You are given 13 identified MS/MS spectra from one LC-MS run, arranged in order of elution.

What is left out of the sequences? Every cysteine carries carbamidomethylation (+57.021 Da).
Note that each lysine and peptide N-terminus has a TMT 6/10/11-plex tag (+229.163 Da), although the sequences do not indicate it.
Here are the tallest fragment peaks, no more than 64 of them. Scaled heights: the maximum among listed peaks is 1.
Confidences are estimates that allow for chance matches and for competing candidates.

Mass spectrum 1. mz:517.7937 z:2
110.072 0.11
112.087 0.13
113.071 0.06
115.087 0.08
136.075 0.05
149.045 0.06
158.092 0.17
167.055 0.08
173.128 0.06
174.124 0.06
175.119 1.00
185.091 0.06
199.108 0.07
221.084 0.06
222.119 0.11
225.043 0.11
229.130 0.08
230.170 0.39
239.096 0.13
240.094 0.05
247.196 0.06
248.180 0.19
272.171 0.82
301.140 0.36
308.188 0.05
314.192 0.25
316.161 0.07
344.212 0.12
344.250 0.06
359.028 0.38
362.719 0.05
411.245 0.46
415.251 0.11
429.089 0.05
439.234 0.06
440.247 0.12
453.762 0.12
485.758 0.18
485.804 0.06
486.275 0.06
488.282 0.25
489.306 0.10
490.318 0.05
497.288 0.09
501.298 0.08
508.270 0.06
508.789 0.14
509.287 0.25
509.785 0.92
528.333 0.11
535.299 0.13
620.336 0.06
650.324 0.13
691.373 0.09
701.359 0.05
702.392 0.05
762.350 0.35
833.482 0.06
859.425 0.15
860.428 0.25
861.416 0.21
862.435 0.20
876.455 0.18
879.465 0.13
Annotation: y1 +R (175.119); y6 (620.336); y7 +A (691.373); b1 +N (344.212); b2 +A (415.251); b3 +L (528.333); b5 +SS (702.392); y1-NH3 (158.092); y2-NH3 (229.130); y3-NH3 (316.161); precursor-H2O^2 (508.789); immonium R-NH3 (112.087); intact tag (230.170)
Leading candidate: NALSSSAR - near certain
Error: +0.9 ppm | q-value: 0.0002 | Observed mass: 1033.573 Da

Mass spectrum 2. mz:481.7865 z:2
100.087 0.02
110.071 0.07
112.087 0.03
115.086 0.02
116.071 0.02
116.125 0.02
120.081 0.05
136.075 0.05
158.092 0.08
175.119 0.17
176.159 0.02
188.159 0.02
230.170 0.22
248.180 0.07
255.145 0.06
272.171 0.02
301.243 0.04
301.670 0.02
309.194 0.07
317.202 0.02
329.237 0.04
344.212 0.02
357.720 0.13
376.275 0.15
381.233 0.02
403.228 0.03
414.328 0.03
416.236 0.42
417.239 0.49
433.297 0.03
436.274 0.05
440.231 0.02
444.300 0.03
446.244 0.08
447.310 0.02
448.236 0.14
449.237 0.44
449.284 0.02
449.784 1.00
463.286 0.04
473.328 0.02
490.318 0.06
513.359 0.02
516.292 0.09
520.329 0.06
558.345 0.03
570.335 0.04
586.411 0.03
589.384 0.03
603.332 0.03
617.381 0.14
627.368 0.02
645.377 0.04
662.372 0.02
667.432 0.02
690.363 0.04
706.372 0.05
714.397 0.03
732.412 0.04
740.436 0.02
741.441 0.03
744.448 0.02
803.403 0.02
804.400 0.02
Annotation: y1 +R (175.119); b1 +V (329.237); b3 +IA (513.359); y1-NH3 (158.092); y6-CH4SO (570.335); b5-CH4SO (667.432); a1 (301.243); a2 (414.328); precursor-CH4SO^2 (449.784); immonium R-NH3 (112.087); intact tag (230.170)
Leading candidate: VIAM(ox)AGR - very likely
Error: +0.3 ppm | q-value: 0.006 | Observed mass: 961.558 Da
Looks chimeric with: TLNSSPPSGK, charge 3, m/z 482.62; its peaks: y1 (376.275); y2 (433.297); b2 (444.300); y3 (520.329); b3 (558.345); y4 (617.381); b4 (645.377); b5 (732.412)

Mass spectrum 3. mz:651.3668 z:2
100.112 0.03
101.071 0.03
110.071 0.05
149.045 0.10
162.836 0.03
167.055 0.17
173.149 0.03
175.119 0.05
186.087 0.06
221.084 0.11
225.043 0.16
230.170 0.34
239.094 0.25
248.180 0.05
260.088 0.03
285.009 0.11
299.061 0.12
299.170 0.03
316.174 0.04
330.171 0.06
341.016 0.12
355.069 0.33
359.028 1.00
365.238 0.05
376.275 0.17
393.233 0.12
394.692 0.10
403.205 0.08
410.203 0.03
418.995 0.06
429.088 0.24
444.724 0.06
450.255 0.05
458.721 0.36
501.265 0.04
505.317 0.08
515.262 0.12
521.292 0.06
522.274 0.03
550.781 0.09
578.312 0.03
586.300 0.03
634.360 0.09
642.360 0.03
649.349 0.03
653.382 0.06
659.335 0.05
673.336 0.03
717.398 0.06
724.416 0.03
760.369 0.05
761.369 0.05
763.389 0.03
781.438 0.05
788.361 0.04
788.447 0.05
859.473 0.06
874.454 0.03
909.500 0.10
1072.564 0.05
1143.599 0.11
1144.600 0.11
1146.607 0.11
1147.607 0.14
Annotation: y1 +K (376.275); y4 +GGY (653.382); y5 +A (724.416); y6 +G (781.438); y8 +GA (909.500); b1 +Y (393.233); b2 +G (450.255); b3 +A (521.292); b4 +G (578.312); b5 +A (649.349); b7 +GG (763.389); a1 (365.238); precursor-H2O^2 (642.360); intact tag (230.170)
Leading candidate: YGAGAGGYK - very likely
Error: +0.7 ppm | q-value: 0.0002 | Observed mass: 1300.719 Da

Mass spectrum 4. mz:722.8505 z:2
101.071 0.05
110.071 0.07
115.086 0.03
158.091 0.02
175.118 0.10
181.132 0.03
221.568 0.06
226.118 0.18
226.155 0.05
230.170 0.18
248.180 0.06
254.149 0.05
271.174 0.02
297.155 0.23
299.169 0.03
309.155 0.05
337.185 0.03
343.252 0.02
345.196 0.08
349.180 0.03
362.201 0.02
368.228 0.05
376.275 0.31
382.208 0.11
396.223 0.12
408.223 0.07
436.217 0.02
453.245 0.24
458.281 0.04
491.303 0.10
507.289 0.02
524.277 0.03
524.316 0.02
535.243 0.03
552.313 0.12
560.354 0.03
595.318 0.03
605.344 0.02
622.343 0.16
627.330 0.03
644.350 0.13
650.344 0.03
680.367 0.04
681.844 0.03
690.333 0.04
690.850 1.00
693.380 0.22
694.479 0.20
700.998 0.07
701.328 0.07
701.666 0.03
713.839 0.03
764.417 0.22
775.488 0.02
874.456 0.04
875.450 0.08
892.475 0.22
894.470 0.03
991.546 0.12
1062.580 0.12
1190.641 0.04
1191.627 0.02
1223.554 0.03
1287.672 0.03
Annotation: y1 +R (175.118); y3 +SS (349.180); y5 +GE (535.243); b1 +D (345.196); b2 +L (458.281); b3 +F (605.344); y1-NH3 (158.091); b4-H2O (644.350); precursor-CH4SO^2 (690.850); precursor-H2O^2 (713.839); intact tag (230.170)
Leading candidate: DLFGM(ox)TGESSR - very likely
Error: -0.2 ppm | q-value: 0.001 | Observed mass: 1443.686 Da

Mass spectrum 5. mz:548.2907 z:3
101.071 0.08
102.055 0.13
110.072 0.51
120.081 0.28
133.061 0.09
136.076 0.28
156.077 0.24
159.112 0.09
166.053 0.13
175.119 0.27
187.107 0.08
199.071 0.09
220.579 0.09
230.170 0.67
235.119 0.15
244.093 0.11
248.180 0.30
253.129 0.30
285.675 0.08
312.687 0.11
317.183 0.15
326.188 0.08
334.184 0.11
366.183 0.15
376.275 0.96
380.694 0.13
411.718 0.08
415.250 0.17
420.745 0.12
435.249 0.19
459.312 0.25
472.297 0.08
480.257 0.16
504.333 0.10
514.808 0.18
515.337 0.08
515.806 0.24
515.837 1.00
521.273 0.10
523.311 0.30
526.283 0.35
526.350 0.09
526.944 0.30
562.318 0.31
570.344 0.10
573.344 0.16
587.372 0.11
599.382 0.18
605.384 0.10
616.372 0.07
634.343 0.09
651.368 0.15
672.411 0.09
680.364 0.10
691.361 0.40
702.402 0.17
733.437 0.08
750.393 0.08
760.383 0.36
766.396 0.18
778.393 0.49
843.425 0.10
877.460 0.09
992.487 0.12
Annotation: y1 +K (376.275); y2 +M(ox) (523.311); y3 +Q (651.368); y3^2 (326.188); y4 +D (766.396); b3 +AGG (415.250); b4 +F (562.318); b5 +E (691.361); b6 +S (778.393); b7 +V (877.460); b8 +D (992.487); y2-CH4SO (459.312); y3-CH4SO (587.372); y3-NH3 (634.343); y4-CH4SO (702.402); b6-H2O (760.383); a6 (750.393); immonium Q (101.071); immonium E (102.055); immonium F (120.081); intact tag (230.170)
Leading candidate: AGGFESVDQM(ox)K - near certain
Error: +3.9 ppm | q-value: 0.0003 | Organism: Oceanidesulfovibrio marinus | Observed mass: 1641.850 Da

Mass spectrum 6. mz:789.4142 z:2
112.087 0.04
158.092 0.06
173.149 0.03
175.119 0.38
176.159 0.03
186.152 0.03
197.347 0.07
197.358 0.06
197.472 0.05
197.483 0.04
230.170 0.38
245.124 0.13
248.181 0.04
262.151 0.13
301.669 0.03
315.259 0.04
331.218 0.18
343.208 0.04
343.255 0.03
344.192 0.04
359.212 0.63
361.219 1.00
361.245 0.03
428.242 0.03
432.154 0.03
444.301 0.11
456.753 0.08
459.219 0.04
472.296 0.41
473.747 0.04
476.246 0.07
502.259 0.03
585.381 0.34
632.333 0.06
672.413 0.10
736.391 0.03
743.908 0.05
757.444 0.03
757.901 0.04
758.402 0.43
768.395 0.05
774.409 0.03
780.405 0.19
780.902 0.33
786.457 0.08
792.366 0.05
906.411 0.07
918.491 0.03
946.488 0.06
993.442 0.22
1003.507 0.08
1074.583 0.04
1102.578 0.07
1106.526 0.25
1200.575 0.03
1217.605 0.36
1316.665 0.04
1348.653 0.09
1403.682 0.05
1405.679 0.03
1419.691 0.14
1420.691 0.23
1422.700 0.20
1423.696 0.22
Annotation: y1 +R (175.119); y2 +S (262.151); y3 +V (361.219); y4 +D (476.246); y6 +GV (632.333); y7 +C (792.366); y8 +N (906.411); y9 +S (993.442); y10 +L (1106.526); b1 +E (359.212); b2 +I (472.296); b3 +L (585.381); b4 +S (672.413); b5 +N (786.457); b6 +C (946.488); b7 +G (1003.507); b8 +V (1102.578); b9 +D (1217.605); b10 +V (1316.665); y1-NH3 (158.092); y2-NH3 (245.124); y3-H2O (343.208); y3-NH3 (344.192); y4-NH3 (459.219); b9-NH3 (1200.575); a1 (331.218); a2 (444.301); a6 (918.491); a8 (1074.583); precursor-H2O^2 (780.405); precursor-NH3^2 (780.902); internal CGVD (432.154); immonium R-NH3 (112.087); intact tag (230.170)
Leading candidate: EILSNCGVDVSR - near certain
Error: +3.6 ppm | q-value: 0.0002 | Organism: Oceanidesulfovibrio marinus | Observed mass: 1576.814 Da

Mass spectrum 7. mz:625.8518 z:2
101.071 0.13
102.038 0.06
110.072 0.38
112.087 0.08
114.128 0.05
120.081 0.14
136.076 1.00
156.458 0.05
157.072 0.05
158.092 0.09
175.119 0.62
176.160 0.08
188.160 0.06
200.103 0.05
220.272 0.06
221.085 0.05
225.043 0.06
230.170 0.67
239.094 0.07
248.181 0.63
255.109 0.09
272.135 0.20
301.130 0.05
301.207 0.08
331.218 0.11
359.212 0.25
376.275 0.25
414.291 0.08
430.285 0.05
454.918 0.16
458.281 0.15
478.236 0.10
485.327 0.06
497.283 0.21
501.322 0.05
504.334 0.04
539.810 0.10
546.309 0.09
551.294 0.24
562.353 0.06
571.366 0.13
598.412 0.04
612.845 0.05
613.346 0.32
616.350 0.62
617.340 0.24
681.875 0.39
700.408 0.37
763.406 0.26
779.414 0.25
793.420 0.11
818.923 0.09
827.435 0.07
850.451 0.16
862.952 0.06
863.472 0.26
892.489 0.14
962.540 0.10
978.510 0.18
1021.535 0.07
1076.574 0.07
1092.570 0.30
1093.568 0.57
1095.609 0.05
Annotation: y1 +R (175.119); y4 +YVN (551.294); y6 +LE (793.420); y7 +V (892.489); b1 +E (359.212); b2 +V (458.281); b3 +L (571.366); b4 +E (700.408); b5 +Y (863.472); b6 +V (962.540); b7 +N (1076.574); y1-NH3 (158.092); y2-NH3 (272.135); a1 (331.218); a2 (430.285); precursor-NH3^2 (617.340); immonium R-NH3 (112.087); immonium Y (136.076); intact tag (230.170)
Leading candidate: EVLEYVNR - near certain
Error: +1.7 ppm | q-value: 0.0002 | Organism: Oceanidesulfovibrio marinus | Observed mass: 1249.689 Da

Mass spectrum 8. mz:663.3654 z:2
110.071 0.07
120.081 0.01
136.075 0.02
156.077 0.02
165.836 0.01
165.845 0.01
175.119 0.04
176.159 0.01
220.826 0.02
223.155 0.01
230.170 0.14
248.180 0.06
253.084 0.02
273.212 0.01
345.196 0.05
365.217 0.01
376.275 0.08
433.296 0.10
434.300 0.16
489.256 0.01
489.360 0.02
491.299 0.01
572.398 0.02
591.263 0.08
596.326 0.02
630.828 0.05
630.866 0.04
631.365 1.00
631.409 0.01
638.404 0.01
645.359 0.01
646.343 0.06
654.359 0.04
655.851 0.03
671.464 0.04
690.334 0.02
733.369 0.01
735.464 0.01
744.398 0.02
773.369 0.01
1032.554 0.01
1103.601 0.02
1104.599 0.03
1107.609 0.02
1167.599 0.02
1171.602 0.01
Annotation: y1 +K (376.275); y2 +L (489.360); y4 +VM(ox) (735.464); b1 +D (345.196); b3 +MD (591.263); b4 +V (690.334); y3-CH4SO (572.398); y4-CH4SO (671.464); b5-CH4SO (773.369); precursor-CH4SO^2 (631.365); precursor-H2O^2 (654.359); intact tag (230.170)
Leading candidate: DMDVM(ox)LK - very likely
Error: +2.0 ppm | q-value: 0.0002 | Organism: Oceanidesulfovibrio marinus | Observed mass: 1324.716 Da

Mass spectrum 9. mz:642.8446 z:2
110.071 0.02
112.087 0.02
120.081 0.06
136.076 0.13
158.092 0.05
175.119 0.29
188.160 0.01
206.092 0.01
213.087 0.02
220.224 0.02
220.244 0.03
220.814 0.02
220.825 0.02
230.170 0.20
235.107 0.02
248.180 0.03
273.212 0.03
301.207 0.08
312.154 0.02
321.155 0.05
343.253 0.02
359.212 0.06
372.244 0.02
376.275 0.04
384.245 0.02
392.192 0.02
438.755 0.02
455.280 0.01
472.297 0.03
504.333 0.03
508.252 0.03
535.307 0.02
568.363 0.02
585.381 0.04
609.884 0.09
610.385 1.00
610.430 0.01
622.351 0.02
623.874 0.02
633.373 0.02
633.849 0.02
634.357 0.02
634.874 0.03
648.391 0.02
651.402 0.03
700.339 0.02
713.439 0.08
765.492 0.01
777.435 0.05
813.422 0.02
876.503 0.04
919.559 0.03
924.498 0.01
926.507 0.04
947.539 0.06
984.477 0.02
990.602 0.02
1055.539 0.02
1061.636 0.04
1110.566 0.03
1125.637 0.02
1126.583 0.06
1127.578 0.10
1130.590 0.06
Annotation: y1 +R (175.119); y4 +FAD (508.252); y8 (984.477); b1 +A (301.207); b2 +A (372.244); b3 +Y (535.307); b4 +L (648.391); b5 +E (777.435); b6 +F (924.498); b8 +AD (1110.566); y1-NH3 (158.092); a1 (273.212); immonium R-NH3 (112.087); immonium F (120.081); immonium Y (136.076); intact tag (230.170)
Leading candidate: AAYLEFADR - near certain
Error: +2.6 ppm | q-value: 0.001 | Observed mass: 1283.675 Da
Looks chimeric with: ELLQYAYR, charge 2, m/z 642.86; its peaks: b2 (472.297); b3 (585.381); y5 (700.339); b4 (713.439); y6 (813.422); b5 (876.503); y7 (926.507); b6 (947.539)

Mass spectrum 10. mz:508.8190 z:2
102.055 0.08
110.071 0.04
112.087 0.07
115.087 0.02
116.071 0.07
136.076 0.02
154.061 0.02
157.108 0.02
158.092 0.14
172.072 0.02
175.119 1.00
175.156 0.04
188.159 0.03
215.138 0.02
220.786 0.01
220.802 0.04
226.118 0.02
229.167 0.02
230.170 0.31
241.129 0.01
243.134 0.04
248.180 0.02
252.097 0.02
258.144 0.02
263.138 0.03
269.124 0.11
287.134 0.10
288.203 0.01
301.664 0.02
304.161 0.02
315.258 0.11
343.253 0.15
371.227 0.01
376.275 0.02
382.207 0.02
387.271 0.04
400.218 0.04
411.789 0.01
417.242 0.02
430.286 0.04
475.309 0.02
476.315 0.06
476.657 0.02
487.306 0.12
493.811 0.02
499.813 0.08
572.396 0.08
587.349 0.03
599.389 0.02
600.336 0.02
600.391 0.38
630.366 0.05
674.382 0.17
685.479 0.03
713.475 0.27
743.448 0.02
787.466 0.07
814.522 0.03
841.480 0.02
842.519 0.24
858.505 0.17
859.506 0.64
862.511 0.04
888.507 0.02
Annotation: y1 +R (175.119); y2 +E (304.161); y3 +L (417.242); y5 +GL (587.349); y6 +S (674.382); b1 +L (343.253); b2 +S (430.286); b3 +G (487.306); b4 +L (600.391); b5 +L (713.475); b6 +E (842.519); y1-H2O (157.108); y1-NH3 (158.092); y2-NH3 (287.134); y3-NH3 (400.218); a1 (315.258); a4 (572.396); a5 (685.479); a6 (814.522); precursor-H2O^2 (499.813); internal LE-CO (215.138); internal LE (243.134); internal SGL (258.144); internal SGLL (371.227); immonium E (102.055); immonium R-NH3 (112.087); intact tag (230.170)
Leading candidate: LSGLLER - near certain
Error: +0.6 ppm | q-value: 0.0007 | Observed mass: 1015.623 Da

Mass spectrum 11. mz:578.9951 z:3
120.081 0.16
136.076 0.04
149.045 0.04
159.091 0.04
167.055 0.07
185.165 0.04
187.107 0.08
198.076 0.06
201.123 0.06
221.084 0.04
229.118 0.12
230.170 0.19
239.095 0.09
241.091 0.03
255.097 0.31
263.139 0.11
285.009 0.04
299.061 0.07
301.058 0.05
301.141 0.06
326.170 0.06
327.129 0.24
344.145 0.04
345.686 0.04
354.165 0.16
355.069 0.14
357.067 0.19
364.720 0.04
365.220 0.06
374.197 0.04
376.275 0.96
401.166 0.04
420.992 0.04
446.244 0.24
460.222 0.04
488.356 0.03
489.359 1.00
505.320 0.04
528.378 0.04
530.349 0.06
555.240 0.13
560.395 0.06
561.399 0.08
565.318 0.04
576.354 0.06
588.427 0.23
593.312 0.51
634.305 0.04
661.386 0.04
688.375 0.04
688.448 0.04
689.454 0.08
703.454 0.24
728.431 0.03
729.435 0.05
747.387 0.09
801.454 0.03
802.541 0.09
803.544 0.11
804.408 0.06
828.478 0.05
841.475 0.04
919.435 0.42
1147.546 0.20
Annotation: y1 +K (376.275); y2 +L (489.359); y3 +V (588.427); y4 +D (703.454); b2 +TD (446.244); b3 +F (593.312); b5 +PG (747.387); b6 +G (804.408); b7 +D (919.435); b9 +LD (1147.546); a3 (565.318); internal DL-CO (201.123); internal DL (229.118); internal PGGD (327.129); internal DLD (344.145); internal GDLD (401.166); internal PGGDLD (555.240); immonium F (120.081); intact tag (230.170)
Leading candidate: TDFPGGDLDVLK - near certain
Error: +1.7 ppm | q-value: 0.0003 | Observed mass: 1733.963 Da

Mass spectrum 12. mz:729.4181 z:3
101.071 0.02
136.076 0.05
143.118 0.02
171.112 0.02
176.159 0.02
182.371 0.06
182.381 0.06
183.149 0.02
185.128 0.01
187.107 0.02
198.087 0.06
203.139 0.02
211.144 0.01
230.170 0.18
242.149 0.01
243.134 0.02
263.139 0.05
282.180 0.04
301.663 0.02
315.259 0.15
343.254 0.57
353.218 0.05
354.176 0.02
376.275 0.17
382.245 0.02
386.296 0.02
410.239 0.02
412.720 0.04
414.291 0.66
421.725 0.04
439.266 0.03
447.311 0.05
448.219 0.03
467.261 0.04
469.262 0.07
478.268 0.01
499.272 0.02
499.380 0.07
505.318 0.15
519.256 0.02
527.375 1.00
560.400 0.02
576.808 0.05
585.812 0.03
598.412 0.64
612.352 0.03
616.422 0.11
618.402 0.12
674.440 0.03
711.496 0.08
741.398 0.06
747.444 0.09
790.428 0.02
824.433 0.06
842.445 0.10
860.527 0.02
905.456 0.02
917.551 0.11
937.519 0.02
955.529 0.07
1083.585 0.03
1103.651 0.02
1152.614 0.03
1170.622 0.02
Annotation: y1 +K (376.275); y2 +E (505.318); y3 +L (618.402); y4 +E (747.444); y5 +L (860.527); y6 +G (917.551); y8 +SV (1103.651); b3 +GPD (499.272); b4 +L (612.352); b5 +E (741.398); b6 +T (842.445); b7 +I (955.529); b8 +Q (1083.585); b9 +S (1170.622); b6-H2O (824.433); b7-H2O (937.519); b9-H2O (1152.614); immonium Q (101.071); intact tag (230.170)
Leading candidate: GPDLETIQSVGLELEK - near certain
Error: +3.5 ppm | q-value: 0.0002 | Observed mass: 2185.232 Da

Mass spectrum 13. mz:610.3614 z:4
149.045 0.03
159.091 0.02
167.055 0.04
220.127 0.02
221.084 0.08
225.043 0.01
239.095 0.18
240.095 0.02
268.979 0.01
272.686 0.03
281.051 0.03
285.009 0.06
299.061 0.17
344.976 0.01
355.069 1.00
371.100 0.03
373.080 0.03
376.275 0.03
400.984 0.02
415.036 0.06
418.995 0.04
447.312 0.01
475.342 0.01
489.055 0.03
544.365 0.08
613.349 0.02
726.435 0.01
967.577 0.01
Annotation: y1 +K (376.275); y2 +A (447.312); y3 +P (544.365); y3^2 (272.686); b4 (613.349); b5 +I (726.435); b7 +LQ (967.577); immonium W (159.091)
Leading candidate: SPAQILQWQVLSNTVPAK - very likely
Error: +2.7 ppm | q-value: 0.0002 | Organism: Bos taurus | Observed mass: 2437.416 Da

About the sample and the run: The specimen is from Oceanidesulfovibrio marinus. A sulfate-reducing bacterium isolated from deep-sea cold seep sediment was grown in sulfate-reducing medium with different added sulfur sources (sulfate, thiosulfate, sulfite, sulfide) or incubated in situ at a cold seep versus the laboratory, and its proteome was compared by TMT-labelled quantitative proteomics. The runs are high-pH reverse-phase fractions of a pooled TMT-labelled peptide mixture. Sample conditions: run type: fraction series; strain: CS1; material: cells. Proteolytic enzyme: trypsin. The spectra come from Q Exactive Plus, and fragmentation was by HCD.